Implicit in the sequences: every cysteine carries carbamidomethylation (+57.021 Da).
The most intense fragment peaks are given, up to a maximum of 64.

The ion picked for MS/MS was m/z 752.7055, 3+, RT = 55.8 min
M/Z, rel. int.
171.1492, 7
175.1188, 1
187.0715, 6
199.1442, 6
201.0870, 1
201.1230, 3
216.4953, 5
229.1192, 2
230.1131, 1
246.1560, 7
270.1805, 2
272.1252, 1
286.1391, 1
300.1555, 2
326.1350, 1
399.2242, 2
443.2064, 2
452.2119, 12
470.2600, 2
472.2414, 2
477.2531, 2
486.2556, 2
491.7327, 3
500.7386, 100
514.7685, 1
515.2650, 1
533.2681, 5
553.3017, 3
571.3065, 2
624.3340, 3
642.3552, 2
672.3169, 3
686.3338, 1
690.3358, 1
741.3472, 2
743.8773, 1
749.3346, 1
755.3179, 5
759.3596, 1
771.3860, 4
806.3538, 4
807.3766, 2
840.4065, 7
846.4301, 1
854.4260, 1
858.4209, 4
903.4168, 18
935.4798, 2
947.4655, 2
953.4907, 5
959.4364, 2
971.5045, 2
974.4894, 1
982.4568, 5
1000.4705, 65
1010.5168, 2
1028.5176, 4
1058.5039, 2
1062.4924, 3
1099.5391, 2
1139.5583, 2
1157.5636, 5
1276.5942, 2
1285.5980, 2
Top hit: VVAEATAESLGEVPPGTDSAEAR 99%
Elemental formula: C94H154N26O38 | Theoretical neutral mass: 2255.0917 Da | Backbone bonds with an ion: 15 of 22 | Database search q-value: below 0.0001
Explained peaks: y1 at 175.1188, y2 at 246.1560, y5 at 533.2681, y9 at 903.4168, y9++ at 452.2119, y10 at 1000.4705, y10++ at 500.7386, y11 at 1099.5391, y13 at 1285.5980, b2 at 199.1442, b3 at 270.1805, b4 at 399.2242, b5 at 470.2600, b6 at 571.3065, b8 at 771.3860, b9 at 858.4209, b10 at 971.5045, b11 at 1028.5176, b12 at 1157.5636, y9-H2O++ at 443.2064, y10-H2O at 982.4568, y10-H2O++ at 491.7327, b6-H2O at 553.3017, b7-H2O at 624.3340, b9-H2O at 840.4065, b10-H2O at 953.4907, b11-H2O at 1010.5168, b12-H2O at 1139.5583, a2 at 171.1492, internal GE at 187.0715, internal AE at 201.0870, internal SL at 201.1230, internal EV at 229.1192, internal AEA at 272.1252, internal GEV at 286.1391, internal VAE at 300.1555

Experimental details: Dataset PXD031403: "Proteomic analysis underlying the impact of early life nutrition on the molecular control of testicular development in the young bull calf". Sample organism: Bos taurus. Conditions of this sample: material: testes parenchyma. enzyme=trypsin. Fragmentation by HCD; spectra measured on Q Exactive.